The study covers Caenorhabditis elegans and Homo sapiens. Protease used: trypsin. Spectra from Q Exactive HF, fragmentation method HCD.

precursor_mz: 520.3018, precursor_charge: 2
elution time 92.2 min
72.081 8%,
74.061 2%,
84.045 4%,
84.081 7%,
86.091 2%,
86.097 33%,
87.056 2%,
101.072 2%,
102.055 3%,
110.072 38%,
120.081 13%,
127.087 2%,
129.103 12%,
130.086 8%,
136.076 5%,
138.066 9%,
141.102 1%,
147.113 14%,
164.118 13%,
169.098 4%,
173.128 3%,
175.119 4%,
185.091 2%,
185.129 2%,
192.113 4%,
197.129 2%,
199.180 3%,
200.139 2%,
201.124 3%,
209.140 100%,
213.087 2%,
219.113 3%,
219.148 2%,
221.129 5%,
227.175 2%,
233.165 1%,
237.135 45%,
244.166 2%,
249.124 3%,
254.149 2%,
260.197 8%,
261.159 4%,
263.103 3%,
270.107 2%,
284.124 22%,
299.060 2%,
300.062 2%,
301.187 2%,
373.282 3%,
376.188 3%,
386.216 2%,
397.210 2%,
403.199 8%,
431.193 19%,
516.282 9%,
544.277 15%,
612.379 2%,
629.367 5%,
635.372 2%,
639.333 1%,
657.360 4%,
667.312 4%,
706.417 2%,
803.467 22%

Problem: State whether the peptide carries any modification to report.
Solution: Modifications to report: none.

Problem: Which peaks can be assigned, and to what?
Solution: 209.140 a2, 237.135 b2, 110.072 imm H, 86.097 imm L/I, 284.124 internal PAD, 803.467 y7, 431.193 internal PADF, 544.277 internal PADFL, 147.113 y1, 120.081 imm F, 129.103 y1-H2O, 130.086 y1-NH3, 72.081 imm V, 260.197 y2, 84.081 imm K-NH3, 261.159 internal FL, 657.360 internal PADFLL, 169.098 internal PA, 667.312 b6, 373.282 y3, 199.180 internal LL-CO, 263.103 internal DF, 376.188 internal DFL, 227.175 internal LL, 635.372 y5, 197.129 internal VP, 706.417 y6, 141.102 internal PA-CO, 233.165 internal FL-CO

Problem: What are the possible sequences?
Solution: HVPADFLLK (confidence 0.99)

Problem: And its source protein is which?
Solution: glutamate synthase (NADH) (CELE_W07E11.1, K8F7V7, Caenorhabditis elegans), residues 1900 to 1908.

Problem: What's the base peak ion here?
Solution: The m/z 209.140 peak is a2, meaning the first 2 residues (HV), charge 1+, minus CO.

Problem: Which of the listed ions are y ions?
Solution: y1, y2, y3, y5, y6 and y7.

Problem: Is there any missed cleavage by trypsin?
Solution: Zero missed sites.